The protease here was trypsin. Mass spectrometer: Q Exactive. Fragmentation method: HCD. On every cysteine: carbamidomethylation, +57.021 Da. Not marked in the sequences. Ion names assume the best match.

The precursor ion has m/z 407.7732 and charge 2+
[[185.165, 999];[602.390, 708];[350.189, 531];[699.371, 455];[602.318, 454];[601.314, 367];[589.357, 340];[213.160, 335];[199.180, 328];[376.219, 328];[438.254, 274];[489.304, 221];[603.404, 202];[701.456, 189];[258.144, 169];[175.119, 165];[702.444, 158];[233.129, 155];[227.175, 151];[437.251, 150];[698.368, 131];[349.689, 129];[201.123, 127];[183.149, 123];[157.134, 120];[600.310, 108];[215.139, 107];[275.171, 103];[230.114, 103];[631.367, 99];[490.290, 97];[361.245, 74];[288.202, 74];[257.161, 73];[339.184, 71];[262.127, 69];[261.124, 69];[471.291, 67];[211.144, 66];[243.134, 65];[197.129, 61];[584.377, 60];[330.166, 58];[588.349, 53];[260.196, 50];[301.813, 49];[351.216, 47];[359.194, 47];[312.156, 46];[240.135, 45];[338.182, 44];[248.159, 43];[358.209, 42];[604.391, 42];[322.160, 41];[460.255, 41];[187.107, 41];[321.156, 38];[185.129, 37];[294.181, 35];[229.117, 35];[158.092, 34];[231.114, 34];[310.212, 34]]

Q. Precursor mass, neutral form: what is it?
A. First m/z − 1.00728, then × 2: 813.532 Da.

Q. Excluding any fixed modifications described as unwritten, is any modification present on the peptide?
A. No, none.

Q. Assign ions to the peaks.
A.
mz,ion
275.171,y(2)
376.219,y(3)
489.304,y(4)
602.390,y(5)
701.456,y(6)
213.160,b(2)
257.161,y(2)-H2O
258.144,y(2)-NH3
358.209,y(3)-H2O
359.194,y(3)-NH3
471.291,y(4)-H2O
584.377,y(5)-H2O
185.165,a(2)

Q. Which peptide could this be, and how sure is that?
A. LVLLTQK (confidence 99%)

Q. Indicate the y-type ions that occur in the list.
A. y2, y3, y4, y5 and y6.

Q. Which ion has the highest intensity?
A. That's a(2) at m/z 185.165, in other words the first 2 residues (LV), charge 1+, minus CO.

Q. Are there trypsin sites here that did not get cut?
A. No.

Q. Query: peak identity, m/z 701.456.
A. The ion y(6) accounts for m/z 701.456: the last 6 residues (VLLTQK), charge 1+.